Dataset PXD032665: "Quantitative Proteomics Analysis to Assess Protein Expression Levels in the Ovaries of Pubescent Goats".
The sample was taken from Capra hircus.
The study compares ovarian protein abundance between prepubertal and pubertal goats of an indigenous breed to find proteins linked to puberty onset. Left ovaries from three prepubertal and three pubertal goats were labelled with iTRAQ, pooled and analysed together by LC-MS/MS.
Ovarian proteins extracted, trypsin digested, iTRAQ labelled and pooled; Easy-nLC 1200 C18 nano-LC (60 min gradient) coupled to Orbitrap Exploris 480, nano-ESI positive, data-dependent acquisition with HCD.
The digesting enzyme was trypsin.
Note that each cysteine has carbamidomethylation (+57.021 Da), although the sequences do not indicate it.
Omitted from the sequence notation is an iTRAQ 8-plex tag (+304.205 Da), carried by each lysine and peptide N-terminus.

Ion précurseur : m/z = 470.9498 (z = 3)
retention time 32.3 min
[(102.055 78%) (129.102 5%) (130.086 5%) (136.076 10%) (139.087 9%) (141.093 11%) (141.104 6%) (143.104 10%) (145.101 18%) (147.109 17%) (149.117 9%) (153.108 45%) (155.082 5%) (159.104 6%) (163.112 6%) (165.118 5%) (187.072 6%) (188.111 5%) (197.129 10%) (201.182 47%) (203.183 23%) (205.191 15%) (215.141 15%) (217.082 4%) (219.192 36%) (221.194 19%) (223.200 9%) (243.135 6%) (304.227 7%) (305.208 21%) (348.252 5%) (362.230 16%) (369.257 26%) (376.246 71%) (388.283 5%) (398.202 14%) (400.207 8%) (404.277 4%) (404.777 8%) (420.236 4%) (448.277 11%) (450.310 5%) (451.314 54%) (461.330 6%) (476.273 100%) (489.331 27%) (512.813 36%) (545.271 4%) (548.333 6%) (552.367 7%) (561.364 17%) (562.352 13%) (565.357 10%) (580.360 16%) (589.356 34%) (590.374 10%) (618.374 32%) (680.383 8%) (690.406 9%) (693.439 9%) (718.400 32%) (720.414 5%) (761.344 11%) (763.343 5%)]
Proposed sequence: GNLELEK
Probability correct: 99%
Modified residues: only the fixed ones
Chemical formula: C48[13C]14H107N15[15N]2O19
Matched intensity: 36%
Bonds covered: 6 of 6
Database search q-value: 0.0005
Interpreted peaks:
| m/z | ion |
|---|---|
| 102.06 | Imm-E |
| 305.21 | intact tag |
| 362.23 | b1+ |
| 448.28 | a2+ |
| 451.31 | y1+ |
| 476.27 | b2+ |
| 561.36 | a3+ |
| 580.36 | y2+ |
| 589.36 | b3+ |
| 690.41 | a4+ |
| 693.44 | y3+ |
| 718.40 | b4+ |